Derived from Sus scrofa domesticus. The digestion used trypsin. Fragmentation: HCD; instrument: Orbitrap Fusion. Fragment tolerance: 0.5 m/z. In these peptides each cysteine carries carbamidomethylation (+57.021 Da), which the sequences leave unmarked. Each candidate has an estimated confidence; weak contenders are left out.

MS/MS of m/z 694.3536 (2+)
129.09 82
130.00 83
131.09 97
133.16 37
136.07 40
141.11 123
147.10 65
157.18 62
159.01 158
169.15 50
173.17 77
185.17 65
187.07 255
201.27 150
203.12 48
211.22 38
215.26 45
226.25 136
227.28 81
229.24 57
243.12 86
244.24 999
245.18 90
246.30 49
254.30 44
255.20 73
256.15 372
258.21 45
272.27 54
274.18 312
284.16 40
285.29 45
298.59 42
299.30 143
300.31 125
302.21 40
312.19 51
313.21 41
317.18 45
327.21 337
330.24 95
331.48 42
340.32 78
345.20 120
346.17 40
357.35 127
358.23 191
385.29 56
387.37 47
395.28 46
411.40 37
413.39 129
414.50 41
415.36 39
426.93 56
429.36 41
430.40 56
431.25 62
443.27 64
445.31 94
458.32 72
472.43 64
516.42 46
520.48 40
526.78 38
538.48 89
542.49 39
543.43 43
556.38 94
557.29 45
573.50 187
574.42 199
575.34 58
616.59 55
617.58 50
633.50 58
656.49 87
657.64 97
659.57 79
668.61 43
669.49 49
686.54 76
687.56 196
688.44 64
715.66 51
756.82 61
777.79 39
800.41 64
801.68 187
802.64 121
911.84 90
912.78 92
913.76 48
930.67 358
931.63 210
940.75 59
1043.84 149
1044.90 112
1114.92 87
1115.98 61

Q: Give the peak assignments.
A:
y1-H2O	129.09
y1	147.10
a2	159.01
b2-H2O	169.15
b2	187.07
y2-H2O	226.25
y2	244.24
b3-H2O	256.15
b3	274.18
a4	317.18
b4-H2O	327.21
y3-NH3	340.32
b4	345.20
y3	357.35
a5	430.40
b5	458.32
y4	472.43
y5-NH3	556.38
y5-NH3 isotope	557.29
y5	573.50
y6-NH3	669.49
y6	686.54
y7	801.68
y7 isotope	802.64
y8	930.67
y8 isotope	931.63
y9	1043.84
y9 isotope	1044.90
y10	1114.92
y10 isotope	1115.98

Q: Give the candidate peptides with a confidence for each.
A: ADSALEDITDIPK (prob. 99%)

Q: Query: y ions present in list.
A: y1, y2, y3, y4, y5, y6, y7, y8, y9 and y10.

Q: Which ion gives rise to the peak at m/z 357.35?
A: The signal at m/z 357.35 is annotated y3: the last 3 residues (IPK), charge 1+.